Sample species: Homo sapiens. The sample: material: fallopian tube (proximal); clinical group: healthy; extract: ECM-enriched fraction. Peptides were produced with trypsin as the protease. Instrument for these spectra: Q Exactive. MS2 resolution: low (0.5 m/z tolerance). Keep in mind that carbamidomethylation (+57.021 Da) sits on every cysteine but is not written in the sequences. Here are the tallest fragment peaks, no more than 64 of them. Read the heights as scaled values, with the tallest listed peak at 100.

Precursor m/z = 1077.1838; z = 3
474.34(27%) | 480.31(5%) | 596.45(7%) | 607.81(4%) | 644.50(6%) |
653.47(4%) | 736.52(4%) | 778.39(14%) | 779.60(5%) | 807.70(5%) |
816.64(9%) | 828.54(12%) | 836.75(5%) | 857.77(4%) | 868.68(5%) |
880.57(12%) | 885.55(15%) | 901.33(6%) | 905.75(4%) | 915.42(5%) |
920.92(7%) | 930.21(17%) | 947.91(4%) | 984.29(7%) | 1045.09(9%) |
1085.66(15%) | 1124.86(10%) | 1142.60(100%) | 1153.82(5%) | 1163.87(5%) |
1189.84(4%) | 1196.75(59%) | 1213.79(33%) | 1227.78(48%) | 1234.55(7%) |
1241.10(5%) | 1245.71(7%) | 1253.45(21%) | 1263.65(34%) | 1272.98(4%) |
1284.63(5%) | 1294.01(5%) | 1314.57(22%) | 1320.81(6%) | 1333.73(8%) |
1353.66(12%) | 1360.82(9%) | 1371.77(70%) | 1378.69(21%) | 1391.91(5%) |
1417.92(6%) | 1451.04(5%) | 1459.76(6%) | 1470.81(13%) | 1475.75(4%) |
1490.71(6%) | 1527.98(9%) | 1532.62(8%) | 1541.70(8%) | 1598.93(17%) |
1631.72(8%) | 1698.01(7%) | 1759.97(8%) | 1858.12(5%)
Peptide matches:
#1 GPSGPP[Oxidation]GPDGNKGEP[Oxidation]GVVGAVGTAGP[Oxidation]SGPSGLP[Oxidation]GER	long shot, 35%
Marked peaks:
  474.34 y4
  644.50 y6
  778.39 b9
  816.64 b18^2
  828.54 y8
  880.57 b20^2
  885.55 y9
  930.21 b21^2
  984.29 y22^2
  1085.66 y11
  1142.60 y12
  1213.79 y13
  1245.71 b14-18
  1263.65 b14
  1314.57 y14
  1353.66 y15-18
  1371.77 y15
  1378.69 b32^2
  1417.92 y31^2
  1470.81 y16
  1598.93 y18
  1631.72 b18
  1698.01 y19
  1759.97 b20